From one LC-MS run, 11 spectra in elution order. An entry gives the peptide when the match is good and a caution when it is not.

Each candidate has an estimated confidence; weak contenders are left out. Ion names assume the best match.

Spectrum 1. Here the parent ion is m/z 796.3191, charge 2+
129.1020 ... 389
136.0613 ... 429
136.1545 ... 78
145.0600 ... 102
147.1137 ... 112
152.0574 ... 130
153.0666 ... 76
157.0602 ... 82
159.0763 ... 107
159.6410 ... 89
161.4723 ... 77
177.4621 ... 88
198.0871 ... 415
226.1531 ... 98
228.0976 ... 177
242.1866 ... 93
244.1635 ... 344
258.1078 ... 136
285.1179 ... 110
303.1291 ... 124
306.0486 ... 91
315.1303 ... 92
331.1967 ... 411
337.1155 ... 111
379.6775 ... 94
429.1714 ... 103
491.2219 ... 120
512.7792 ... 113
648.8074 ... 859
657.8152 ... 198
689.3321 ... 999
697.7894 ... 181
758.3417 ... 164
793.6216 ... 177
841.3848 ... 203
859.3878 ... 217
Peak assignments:
- 147.1137: y1 +K
- 244.1635: y2 +P
- 331.1967: y3 +S
- 491.2219: y4 +C(cam)
- 689.3321: y6 +PT
- 145.0600: b2 +GS
- 303.1291: b4 +AS
- 129.1020: y1-H2O
- 226.1531: y2-H2O
- 758.3417: y7-H3PO4
- 859.3878: y8-H3PO4
- 198.0871: b3-H2O
- 285.1179: b4-H2O
- 429.1714: b6-H2O
- 159.0763: int(SA)
Best hit: GSASSGSTTS(ph)PTC(cam)SPK, near certain
Theoretical neutral mass: 1590.6233 Da
Bonds covered: 7 of 15

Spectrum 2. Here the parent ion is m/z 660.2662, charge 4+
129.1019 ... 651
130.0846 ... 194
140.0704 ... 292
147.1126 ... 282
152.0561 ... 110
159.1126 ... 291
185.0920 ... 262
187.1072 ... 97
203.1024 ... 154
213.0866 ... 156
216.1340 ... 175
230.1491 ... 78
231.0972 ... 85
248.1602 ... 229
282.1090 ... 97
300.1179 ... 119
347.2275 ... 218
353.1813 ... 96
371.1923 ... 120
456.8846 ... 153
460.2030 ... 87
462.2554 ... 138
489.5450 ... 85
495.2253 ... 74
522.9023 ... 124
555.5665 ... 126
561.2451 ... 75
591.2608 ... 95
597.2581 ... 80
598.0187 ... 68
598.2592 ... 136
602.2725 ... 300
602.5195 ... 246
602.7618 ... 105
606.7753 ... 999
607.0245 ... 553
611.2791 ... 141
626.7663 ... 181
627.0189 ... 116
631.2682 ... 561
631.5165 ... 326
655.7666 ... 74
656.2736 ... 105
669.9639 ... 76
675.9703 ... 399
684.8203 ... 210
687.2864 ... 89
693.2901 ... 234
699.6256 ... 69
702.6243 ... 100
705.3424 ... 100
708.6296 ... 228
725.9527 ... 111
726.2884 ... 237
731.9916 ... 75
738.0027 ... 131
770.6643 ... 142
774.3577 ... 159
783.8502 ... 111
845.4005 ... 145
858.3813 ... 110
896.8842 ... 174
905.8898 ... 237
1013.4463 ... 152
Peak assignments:
- 147.1126: y1 +K
- 248.1602: y2 +T
- 347.2275: y3 +V
- 462.2554: y4 +D
- 705.3424: y6 +NE
- 489.5450: y12+++
- 231.0972: b2 +ET
- 129.1019: y1-H2O
- 130.0846: y1-NH3
- 230.1491: y2-H2O
- 774.3577: y7-H3PO4
- 845.4005: y8-H3PO4
- 656.2736: y11-H2O++
- 684.8203: y12-H3PO4++
- 213.0866: b2-H2O
- 300.1179: b3-H2O
- 858.3813: b8-H3PO4
- 203.1024: a2
- 655.7666: parent-H2O++++
Best hit: ETSVS(ph)KEDTDHEEKAS(ph)NEDVTK, toss-up / ETS(ph)VSKEDTDHEEKAS(ph)NEDVTK, long shot / ETSVSKEDT(ph)DHEEKAS(ph)NEDVTK, long shot
The doubt is over which residue is modified.

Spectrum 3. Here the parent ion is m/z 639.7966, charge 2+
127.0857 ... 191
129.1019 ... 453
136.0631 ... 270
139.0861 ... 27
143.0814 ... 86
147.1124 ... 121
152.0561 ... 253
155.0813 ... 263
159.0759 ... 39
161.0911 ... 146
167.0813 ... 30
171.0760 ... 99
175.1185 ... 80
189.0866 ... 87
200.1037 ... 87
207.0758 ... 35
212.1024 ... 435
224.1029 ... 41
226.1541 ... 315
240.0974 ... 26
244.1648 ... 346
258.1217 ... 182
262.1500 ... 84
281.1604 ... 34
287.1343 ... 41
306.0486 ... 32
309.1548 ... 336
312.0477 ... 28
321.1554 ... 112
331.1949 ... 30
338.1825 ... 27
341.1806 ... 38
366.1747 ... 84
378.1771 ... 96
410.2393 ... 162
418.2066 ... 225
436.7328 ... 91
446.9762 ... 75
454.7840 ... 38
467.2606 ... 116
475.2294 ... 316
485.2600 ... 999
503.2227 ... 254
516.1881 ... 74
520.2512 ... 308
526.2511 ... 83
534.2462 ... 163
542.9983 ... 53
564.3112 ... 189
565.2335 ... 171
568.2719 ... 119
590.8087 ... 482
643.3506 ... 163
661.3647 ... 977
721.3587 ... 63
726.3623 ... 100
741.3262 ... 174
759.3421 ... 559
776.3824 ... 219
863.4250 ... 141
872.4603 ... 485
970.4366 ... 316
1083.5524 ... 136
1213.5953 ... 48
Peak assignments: no assignments
Best hit: none found

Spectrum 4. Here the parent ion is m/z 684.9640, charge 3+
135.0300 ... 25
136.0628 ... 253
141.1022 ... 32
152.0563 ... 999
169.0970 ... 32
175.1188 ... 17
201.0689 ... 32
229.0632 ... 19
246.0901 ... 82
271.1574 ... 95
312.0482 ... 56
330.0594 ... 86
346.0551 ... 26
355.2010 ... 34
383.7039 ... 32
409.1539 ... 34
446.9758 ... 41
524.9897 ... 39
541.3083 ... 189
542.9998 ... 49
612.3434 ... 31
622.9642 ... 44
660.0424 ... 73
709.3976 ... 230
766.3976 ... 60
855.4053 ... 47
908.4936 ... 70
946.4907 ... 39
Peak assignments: no assignments
Best hit: none found

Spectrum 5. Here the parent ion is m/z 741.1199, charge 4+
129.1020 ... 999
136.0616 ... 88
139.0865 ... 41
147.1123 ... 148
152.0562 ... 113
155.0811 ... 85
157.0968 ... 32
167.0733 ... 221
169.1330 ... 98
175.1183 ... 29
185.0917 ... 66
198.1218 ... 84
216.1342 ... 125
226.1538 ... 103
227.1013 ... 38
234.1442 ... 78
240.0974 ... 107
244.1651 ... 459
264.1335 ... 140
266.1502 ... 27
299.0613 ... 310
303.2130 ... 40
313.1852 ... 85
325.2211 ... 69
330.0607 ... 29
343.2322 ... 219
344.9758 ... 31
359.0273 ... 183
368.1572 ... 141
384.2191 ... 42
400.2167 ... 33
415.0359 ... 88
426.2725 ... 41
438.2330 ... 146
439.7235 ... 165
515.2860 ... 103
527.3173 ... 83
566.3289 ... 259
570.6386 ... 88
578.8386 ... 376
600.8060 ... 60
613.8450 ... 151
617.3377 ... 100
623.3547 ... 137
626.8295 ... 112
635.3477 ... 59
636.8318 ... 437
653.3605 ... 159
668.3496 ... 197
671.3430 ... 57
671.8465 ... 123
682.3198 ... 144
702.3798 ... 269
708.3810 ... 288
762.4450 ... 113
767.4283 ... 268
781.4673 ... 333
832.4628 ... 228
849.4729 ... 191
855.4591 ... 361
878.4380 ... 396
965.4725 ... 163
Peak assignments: no assignments
Best hit: unidentified

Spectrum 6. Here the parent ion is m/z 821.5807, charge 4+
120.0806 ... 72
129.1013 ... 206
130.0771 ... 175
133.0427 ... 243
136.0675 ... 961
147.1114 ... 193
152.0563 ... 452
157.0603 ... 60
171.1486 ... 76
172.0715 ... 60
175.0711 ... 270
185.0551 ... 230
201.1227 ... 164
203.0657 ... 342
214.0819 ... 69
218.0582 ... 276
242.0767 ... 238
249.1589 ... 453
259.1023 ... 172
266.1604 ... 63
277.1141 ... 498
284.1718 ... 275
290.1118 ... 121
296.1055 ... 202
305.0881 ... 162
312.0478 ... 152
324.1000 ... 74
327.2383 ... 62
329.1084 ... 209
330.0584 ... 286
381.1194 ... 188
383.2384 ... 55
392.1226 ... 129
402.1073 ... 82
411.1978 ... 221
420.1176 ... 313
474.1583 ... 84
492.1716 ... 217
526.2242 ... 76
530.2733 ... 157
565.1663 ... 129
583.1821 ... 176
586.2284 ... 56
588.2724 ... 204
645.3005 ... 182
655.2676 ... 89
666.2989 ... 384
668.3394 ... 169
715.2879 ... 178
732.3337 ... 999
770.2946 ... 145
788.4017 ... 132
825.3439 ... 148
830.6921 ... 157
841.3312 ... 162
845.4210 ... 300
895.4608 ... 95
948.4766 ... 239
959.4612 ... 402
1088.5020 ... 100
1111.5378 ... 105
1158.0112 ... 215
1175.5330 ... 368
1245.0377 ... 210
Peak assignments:
- 147.1114: y1 +K
- 284.1718: y2 +H
- 383.2384: y3 +V
- 530.2733: y4 +M(ox)
- 645.3005: y5 +D
- 732.3337: y6 +S
- 845.4210: y7 +L
- 959.4612: y8 +N
- 1088.5020: y9 +E
- 1175.5330: y10 +S
- 588.2724: y10++
- 203.0657: b2 +DS
- 420.1176: b4 +GC(cam)
- 583.1821: b5 +Y
- 129.1013: y1-H2O
- 266.1604: y2-H2O
- 668.3394: y6-CH4SO
- 895.4608: y8-CH4SO
- 1111.5378: y10-CH4SO
- 185.0551: b2-H2O
- 242.0767: b3-H2O
- 402.1073: b4-H2O
- 565.1663: b5-H2O
- 175.0711: a2
- 392.1226: a4
- 259.1023: int(GNS)
- 305.0881: int(SGC(cam))
- 381.1194: int(GC(cam)Y)
- 133.0427: immonium C(cam)
Best hit: DSGC(cam)YISS(ph)GNSDNGKEDLESENLSDM(ox)VHK, long shot / DSGC(cam)YISSGNS(ph)DNGKEDLESENLSDM(ox)VHK, long shot / DSGC(cam)YIS(ph)SGNSDNGKEDLESENLSDM(ox)VHK, long shot
The doubt is over which residue is modified.

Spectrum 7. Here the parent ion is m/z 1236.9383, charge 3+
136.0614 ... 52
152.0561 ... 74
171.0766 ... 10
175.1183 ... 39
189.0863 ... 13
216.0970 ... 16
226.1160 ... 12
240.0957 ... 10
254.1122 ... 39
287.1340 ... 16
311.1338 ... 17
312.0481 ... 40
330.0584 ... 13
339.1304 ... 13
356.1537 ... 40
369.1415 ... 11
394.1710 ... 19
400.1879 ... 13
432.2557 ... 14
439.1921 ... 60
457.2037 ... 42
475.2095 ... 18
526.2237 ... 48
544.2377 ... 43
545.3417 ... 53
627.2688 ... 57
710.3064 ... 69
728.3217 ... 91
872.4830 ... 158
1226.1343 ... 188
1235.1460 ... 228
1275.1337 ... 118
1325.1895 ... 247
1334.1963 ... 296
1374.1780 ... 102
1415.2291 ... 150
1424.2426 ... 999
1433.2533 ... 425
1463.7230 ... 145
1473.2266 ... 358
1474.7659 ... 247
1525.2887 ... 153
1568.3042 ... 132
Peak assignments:
- 175.1183: y1 +R
- 432.2557: y4 +SAV
- 545.3417: y5 +I
- 872.4830: y8 +PTE
- 1275.1337: y24++
- 1374.1780: y26++ +PT
- 1473.2266: y28++ +PT
- 475.2095: b6
- 1226.1343: y24-H3PO4++
- 1325.1895: y26-H3PO4++
- 1424.2426: y28-H3PO4++
- 1474.7659: y29-H3PO4++
- 1525.2887: y30-H3PO4++
- 356.1537: b5-H2O
- 457.2037: b6-H2O
- 544.2377: b7-H2O
- 171.0766: int(ST-H2O)
- 189.0863: int(ST)
- 216.0970: int(GAS)
Best hit: GGASTTSTTPTPTPSSTSTSRPVPTAQLS(ph)PTEISAVR, likely

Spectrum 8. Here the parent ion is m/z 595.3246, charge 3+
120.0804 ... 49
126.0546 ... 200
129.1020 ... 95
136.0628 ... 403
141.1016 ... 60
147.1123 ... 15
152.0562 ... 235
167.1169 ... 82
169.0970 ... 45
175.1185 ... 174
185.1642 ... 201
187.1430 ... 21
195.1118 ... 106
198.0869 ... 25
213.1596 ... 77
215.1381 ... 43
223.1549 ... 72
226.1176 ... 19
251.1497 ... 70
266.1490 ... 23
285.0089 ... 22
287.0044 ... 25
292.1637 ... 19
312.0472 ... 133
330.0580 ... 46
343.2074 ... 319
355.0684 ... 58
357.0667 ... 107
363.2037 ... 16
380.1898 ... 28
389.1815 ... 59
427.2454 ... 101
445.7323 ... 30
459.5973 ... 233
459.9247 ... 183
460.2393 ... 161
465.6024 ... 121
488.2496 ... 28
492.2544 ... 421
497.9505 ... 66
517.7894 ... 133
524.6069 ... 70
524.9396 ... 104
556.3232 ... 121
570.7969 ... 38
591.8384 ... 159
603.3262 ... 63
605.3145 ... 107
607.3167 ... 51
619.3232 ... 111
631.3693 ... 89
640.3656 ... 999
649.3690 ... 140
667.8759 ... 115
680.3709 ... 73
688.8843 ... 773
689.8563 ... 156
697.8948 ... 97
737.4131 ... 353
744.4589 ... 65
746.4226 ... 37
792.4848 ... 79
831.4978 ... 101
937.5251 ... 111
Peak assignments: no assignments
Best hit: no peptide assigned

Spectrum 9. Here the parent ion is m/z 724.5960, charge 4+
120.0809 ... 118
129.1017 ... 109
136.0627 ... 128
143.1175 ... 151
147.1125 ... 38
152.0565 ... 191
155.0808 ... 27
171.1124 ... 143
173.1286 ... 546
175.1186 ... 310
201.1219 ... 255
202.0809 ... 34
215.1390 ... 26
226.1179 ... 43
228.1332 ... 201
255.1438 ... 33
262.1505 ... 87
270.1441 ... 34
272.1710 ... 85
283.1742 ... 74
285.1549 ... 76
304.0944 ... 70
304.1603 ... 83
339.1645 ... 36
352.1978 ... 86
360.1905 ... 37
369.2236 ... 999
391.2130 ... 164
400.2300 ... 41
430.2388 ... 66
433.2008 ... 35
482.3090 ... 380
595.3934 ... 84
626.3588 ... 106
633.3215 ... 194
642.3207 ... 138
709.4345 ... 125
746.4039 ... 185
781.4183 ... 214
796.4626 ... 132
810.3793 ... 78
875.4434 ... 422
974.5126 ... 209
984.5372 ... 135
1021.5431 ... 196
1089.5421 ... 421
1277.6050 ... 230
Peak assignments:
- 175.1186: y1 +R
- 272.1710: y2 +P
- 369.2236: y3 +P
- 482.3090: y4 +I
- 595.3934: y5 +I
- 709.4345: y6 +N
- 796.4626: y7 +S
- 984.5372: y9 +ST
- 201.1219: b2 +TV
- 255.1438: y2-NH3
- 352.1978: y3-NH3
- 270.1441: b3-H2O
- 173.1286: a2
- 155.0808: int(PG)
- 202.0809: int(SN)
- 228.1332: int(NI)
Best hit: TVSS(ph)PPTS(ph)PRPGSAATVSASTSNIIPPR, long shot / TVSS(ph)PPTSPRPGSAATVS(ph)ASTSNIIPPR, long shot / TVSS(ph)PPTSPRPGS(ph)AATVSASTSNIIPPR, long shot / TVS(ph)S(ph)PPTSPRPGSAATVSASTSNIIPPR, long shot
The doubt is over which residue is modified.

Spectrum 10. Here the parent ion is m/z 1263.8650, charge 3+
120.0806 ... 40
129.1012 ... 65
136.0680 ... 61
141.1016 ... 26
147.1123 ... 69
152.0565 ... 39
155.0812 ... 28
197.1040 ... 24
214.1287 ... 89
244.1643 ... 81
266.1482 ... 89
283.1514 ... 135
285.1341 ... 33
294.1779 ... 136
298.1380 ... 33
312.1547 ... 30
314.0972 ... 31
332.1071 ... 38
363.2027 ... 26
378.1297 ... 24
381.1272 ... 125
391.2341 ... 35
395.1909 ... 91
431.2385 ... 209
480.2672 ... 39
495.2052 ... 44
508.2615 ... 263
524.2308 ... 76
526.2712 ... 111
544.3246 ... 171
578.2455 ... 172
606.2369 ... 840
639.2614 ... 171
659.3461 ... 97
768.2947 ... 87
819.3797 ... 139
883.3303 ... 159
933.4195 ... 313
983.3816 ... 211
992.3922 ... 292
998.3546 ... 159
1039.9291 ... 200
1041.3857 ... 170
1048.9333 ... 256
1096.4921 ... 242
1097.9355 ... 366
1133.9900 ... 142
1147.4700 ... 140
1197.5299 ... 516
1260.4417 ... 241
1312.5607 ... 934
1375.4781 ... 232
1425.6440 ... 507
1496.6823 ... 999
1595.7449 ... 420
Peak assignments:
- 147.1123: y1 +K
- 294.1779: y2 +F
- 431.2385: y3 +H
- 544.3246: y4 +L
- 659.3461: y5 +D
- 819.3797: y6 +C(cam)
- 933.4195: y7 +N
- 1096.4921: y8 +Y
- 1197.5299: y9 +T
- 1312.5607: y10 +D
- 1425.6440: y11 +I
- 1496.6823: y12 +A
- 1595.7449: y13 +V
- 214.1287: b2 +GR
- 381.1272: b3 +S(ph)
- 606.2369: b5 +PQ
- 1041.3857: b18++
- 1097.9355: b19++ +L
- 1147.4700: b20++ +V
- 129.1012: y1-H2O
- 197.1040: b2-NH3
- 283.1514: b3-H3PO4
- 508.2615: b5-H3PO4
- 983.3816: b9-NH3
- 992.3922: b18-H3PO4++
- 1048.9333: b19-H3PO4++
- 1133.9900: b21-H3PO4++
- 578.2455: a5
- 266.1482: int(PPA)
- 285.1341: int(HF)
- 298.1380: int(PAE)
- 314.0972: int(DDT-H2O)
- 332.1071: int(DDT)
- 378.1297: int(DDF)
- 395.1909: int(PPAE)
- 524.2308: int(PPAEE)
- 639.2614: int(PPAEED)
- 120.0806: immonium F
Best hit: GRS(ph)PQPPAEEDEDDFDDTLVAIDTYNC(cam)DLHFK, near certain
Theoretical neutral mass: 3788.5825 Da
Bonds covered: 17 of 31

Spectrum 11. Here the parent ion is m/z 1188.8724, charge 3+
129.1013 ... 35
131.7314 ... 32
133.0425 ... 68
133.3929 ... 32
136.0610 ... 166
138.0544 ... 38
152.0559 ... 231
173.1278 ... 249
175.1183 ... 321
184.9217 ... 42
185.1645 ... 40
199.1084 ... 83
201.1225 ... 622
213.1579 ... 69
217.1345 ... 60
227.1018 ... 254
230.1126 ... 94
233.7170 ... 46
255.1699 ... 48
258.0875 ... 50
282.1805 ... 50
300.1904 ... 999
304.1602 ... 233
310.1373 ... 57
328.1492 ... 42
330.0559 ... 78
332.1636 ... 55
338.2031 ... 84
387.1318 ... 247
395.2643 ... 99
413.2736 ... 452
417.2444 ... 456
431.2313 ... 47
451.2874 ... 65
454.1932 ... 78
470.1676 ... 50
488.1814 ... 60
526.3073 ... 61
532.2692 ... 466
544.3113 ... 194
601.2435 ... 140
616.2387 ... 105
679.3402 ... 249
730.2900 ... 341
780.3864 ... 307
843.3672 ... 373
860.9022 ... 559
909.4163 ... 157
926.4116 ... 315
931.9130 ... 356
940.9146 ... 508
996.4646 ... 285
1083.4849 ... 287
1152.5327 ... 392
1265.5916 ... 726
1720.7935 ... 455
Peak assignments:
- 175.1183: y1 +R
- 304.1602: y2 +E
- 417.2444: y3 +L
- 532.2692: y4 +D
- 679.3402: y5 +F
- 780.3864: y6 +T
- 996.4646: y8 +SE
- 1083.4849: y9 +S
- 201.1225: b2 +SL
- 300.1904: b3 +V
- 413.2736: b4 +L
- 544.3113: b5 +M
- 1265.5916: y11-H3PO4
- 1720.7935: y15-H3PO4
- 860.9022: y15-H3PO4++
- 940.9146: y16-H3PO4++
- 282.1805: b3-H2O
- 395.2643: b4-H2O
- 526.3073: b5-H2O
- 173.1278: a2
- 185.1645: int(LV-CO)
- 199.1084: int(PE-CO)
- 213.1579: int(LV)
- 227.1018: int(PE)
- 230.1126: int(TQ)
- 258.0875: int(C(cam)P)
- 310.1373: int(PET-H2O)
- 328.1492: int(PET)
- 387.1318: int(C(cam)PE)
- 488.1814: int(C(cam)PET)
- 601.2435: int(PESSAE)
- 133.0425: immonium C(cam)
Best hit: SLVLMPESSAEEITVC(cam)PETQLS(ph)SSETFDLER, near certain
Theoretical neutral mass: 3563.5936 Da
Bonds covered: 12 of 30

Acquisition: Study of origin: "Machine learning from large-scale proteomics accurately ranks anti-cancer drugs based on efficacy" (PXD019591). The biological material was derived from Homo sapiens. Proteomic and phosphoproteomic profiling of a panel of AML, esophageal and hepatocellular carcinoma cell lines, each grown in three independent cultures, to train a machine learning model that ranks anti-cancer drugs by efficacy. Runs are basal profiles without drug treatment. Sample details: material: cancer cell line. Protease: trypsin. These spectra were measured on Q Exactive Plus.